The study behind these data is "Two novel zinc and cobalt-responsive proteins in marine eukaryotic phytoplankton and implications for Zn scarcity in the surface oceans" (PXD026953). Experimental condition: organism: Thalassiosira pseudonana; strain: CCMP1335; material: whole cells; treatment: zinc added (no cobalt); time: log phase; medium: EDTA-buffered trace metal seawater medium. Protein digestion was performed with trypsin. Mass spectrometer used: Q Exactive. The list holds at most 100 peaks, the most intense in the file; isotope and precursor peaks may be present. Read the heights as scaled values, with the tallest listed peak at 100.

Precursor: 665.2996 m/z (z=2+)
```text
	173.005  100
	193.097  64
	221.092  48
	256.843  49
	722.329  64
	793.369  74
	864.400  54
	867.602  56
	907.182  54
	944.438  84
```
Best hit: GYGSTAASASSDAGK
Posterior probability: 90%
Next best: none
PTMs: none; Calculated monoisotopic mass: 1328.5844 Da; Explained intensity: 47%; Residues the ladder does not order: G1-Y2, G3-T5, S8-K15
Explained peaks:
a2: 193.097
b2: 221.092
y8: 722.329
y9: 793.369
y10: 864.400